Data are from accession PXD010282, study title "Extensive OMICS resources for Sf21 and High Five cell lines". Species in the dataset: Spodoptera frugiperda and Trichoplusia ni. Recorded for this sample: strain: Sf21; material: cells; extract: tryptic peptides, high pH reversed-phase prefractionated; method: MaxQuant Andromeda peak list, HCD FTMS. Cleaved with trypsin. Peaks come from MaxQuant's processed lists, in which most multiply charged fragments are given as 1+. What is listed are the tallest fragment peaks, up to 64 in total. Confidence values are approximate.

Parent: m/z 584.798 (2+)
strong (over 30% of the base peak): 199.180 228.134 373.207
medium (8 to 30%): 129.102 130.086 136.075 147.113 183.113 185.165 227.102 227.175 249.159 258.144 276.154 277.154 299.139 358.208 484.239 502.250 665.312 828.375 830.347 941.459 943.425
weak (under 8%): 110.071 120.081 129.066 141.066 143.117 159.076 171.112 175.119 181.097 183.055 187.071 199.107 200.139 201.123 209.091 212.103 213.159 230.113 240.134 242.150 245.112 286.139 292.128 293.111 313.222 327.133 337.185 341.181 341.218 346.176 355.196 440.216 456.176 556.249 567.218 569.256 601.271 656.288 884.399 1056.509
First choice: GAVIYYEPEK
How sure: confident, 99%
Other contenders: -
Modifications: none
Elemental formula: C55H81N11O17
Theoretical neutral mass: 1167.5812 Da
Explained intensity: 69%
Precursor neutral mass: 1167.581 Da
Peak labels: y3 (373.207) | b3 (228.134) | y6 (828.375) | internal EP (227.102) | y1 (147.113) | internal VI-CO (185.165) | y4-H2O (484.239) | immonium Y (136.075) | y5 (665.312) | y1-H2O (129.102) | y7 (941.459) | internal YY-CO (299.139) | internal IY (277.154) | internal IY-CO (249.159) | y4 (502.250) | y2 (276.154) | y1-NH3 (130.086) | y2-H2O (258.144) | internal EP-CO (199.107) | y3-H2O (355.196) | internal YY (327.133) | b2 (129.066) | internal VI (213.159) | internal YE (293.111) | internal YYE (456.176) | a3 (200.139) | internal IYY (440.216) | a4 (313.222) | internal AV (171.112) | b4 (341.218) | internal EP-H2O (209.091) | internal IYYE (569.256) | internal AV-CO (143.117)